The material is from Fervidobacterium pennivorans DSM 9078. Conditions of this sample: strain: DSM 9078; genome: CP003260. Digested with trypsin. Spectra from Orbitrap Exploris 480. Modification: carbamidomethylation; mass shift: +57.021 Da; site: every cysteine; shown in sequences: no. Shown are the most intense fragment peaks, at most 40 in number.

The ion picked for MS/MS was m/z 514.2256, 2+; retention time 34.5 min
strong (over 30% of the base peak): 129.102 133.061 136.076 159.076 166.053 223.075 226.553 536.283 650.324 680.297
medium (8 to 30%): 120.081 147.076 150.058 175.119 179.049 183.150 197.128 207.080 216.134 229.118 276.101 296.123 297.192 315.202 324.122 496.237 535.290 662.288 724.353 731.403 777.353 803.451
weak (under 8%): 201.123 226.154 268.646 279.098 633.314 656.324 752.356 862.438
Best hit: SKVEEMTGM(ox)
Chance of being right: 95%
Modifications: oxidation on M9; Monoisotopic mass: 1026.4362 Da; Precursor error: +0.5 ppm; Explained intensity: 22%; From protein: Asp23/Gls24 family envelope stress response protein (Ferpe_0903, H9UBX1); Residues: 82-90; Residues the ladder does not order: S1-K2, E4-M6
Fragment assignments: y1 at 166.053, y2-CH4SO at 159.076, y2 at 223.075, b2 at 216.134, b3-H2O at 297.192, b3 at 315.202, y3 at 324.122